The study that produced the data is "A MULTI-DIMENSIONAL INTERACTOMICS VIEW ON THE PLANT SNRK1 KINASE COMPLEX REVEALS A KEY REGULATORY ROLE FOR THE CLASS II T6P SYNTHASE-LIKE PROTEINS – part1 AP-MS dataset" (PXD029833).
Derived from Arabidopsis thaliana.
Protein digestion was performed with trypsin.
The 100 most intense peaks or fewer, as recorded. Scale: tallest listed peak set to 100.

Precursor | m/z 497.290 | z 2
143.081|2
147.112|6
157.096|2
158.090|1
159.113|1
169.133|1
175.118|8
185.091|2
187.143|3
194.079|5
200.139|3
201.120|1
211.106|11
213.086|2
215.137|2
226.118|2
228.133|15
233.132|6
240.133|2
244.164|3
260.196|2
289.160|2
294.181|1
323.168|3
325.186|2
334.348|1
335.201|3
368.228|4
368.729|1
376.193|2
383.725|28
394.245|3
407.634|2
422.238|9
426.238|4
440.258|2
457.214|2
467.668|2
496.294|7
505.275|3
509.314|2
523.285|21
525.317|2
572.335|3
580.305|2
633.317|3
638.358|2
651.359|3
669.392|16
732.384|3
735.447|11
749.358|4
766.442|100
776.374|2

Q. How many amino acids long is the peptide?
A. Residues: 9.

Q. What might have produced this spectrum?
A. VQPPQVTPK 95%

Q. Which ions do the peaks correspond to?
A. 147.112: y1, 200.139: a2, 201.120: internal VT, 211.106: b2-NH3, 226.118: internal QP, 228.133: b2, 244.164: y2, 323.168: internal QPP, 325.186: b3, 335.201: y6(2+), 383.725: y7(2+), 394.245: a4, 422.238: b4, 523.285: internal PPQVT, 572.335: y5, 669.392: y6, 766.442: y7